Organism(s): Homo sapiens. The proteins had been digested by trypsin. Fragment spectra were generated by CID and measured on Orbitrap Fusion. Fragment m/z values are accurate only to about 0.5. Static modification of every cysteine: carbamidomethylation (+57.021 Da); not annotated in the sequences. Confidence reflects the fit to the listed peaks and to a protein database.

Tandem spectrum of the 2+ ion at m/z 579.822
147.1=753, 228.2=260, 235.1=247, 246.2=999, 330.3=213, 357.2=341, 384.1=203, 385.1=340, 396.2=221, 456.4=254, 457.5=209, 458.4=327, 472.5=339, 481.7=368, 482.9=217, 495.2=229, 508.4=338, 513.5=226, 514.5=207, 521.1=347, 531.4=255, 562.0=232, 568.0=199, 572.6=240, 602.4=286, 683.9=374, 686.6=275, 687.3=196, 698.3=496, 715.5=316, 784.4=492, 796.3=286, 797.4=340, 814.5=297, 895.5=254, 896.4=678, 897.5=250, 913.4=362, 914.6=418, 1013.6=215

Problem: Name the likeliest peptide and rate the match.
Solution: LNTEVASVVVQ, probability 0.98

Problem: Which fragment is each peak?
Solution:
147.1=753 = y1, 228.2=260 = b2, 235.1=247 = n/a, 246.2=999 = y2, 330.3=213 = n/a, 357.2=341 = n/a, 384.1=203 = n/a, 385.1=340 = n/a, 396.2=221 = n/a, 456.4=254 = n/a, 457.5=209 = n/a, 458.4=327 = b4, 472.5=339 = n/a, 481.7=368 = n/a, 482.9=217 = n/a, 495.2=229 = n/a, 508.4=338 = n/a, 513.5=226 = n/a, 514.5=207 = n/a, 521.1=347 = n/a, 531.4=255 = y5, 562.0=232 = n/a, 568.0=199 = n/a, 572.6=240 = n/a, 602.4=286 = y6, 683.9=374 = n/a, 686.6=275 = n/a, 687.3=196 = n/a, 698.3=496 = n/a, 715.5=316 = b7, 784.4=492 = n/a, 796.3=286 = n/a, 797.4=340 = n/a, 814.5=297 = b8, 895.5=254 = b9-H2O, 896.4=678 = n/a, 897.5=250 = n/a, 913.4=362 = n/a, 914.6=418 = n/a, 1013.6=215 = n/a

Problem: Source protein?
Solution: Insulin receptor substrate 4 (IRS4, O14654), residues 268 to 278.

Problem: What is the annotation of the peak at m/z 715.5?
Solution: The annotation at m/z 715.5 is b7, which stands for the first 7 residues (LNTEVAS), charge 1+.

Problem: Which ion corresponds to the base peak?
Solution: It is y2 at m/z 246.2: the last 2 residues (VQ), charge 1+.

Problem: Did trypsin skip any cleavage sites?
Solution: Count: 0.